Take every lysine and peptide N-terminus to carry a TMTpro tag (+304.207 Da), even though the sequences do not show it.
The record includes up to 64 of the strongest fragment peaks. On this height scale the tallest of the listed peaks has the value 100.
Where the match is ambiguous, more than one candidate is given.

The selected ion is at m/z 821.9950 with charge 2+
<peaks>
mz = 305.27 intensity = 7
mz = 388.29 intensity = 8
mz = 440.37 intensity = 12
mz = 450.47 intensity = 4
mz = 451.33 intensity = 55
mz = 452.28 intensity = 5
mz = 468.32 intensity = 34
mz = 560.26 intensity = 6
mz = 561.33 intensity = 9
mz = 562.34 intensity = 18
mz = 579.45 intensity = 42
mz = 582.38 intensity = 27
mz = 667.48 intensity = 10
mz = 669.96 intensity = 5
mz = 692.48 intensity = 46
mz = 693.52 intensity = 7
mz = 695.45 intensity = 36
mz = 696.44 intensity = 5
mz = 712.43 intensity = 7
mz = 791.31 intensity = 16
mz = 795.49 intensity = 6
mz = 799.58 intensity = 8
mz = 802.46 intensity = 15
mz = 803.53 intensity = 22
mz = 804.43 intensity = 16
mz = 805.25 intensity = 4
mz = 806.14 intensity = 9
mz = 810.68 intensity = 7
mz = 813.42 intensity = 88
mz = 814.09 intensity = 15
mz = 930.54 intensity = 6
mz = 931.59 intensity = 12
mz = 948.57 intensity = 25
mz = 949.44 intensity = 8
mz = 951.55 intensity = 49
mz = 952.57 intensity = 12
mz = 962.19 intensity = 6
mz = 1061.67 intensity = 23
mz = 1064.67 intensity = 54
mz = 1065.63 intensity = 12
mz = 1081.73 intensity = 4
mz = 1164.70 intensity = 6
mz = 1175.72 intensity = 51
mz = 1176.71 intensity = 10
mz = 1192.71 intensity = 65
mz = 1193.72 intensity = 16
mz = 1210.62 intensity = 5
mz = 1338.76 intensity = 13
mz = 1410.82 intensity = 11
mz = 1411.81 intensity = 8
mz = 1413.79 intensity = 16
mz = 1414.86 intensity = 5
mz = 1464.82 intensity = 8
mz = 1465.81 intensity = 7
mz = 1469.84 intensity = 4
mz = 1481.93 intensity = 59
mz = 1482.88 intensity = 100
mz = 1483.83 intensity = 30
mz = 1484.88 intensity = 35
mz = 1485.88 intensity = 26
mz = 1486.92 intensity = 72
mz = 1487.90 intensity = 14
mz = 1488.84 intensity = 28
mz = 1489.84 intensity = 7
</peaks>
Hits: {"YNLQQLQK": "near certain, 98%"}
Chemical formula: C62[13C]14H125N15[15N]4O20
Monoisotopic mass: 1641.9699 Da
Precursor error: +3.4 ppm
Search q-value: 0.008
Observed mass: 1641.975 Da
Identified fragments: a1 at 440.37, y1 at 451.33, y1 13C at 452.28, b1 at 468.32, y2-H2O at 561.33, y2-NH3 at 562.34, y2 at 579.45, b2 at 582.38, a3 at 667.48, y3 at 692.48, y3 13C at 693.52, b3 at 695.45, b3 13C at 696.44, a4 at 795.49, y4-NH3 at 803.53, precursor-H2O²⁺ at 813.42, y5-H2O at 930.54, y5-NH3 at 931.59, y5 at 948.57, y5 13C at 949.44, b5 at 951.55, b5 13C at 952.57, y6 at 1061.67, b6 at 1064.67, b6 13C at 1065.63, a7 at 1164.70, y7 at 1175.72, y7 13C at 1176.71, b7 at 1192.71, b7 13C at 1193.72

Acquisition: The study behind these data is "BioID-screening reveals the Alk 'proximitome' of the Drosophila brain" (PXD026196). Sample: Drosophila melanogaster. The study maps proteins in proximity to the receptor tyrosine kinase Alk in the Drosophila larval brain by in vivo proximity labelling with BirA*, TurboID and miniTurbo fused to endogenous Alk via CRISPR/Cas9 knock-in. Biotinylated proteins were enriched on streptavidin and quantified by multiplexed TMTpro LC-MS/MS against control brains. Recorded for this sample: material: larval brain; extract: streptavidin pull-down of biotinylated proteins. Digest: trypsin. MS instrument: Orbitrap Fusion Lumos | fragmentation: CID. Expect fragment mass errors of up to 0.5 m/z.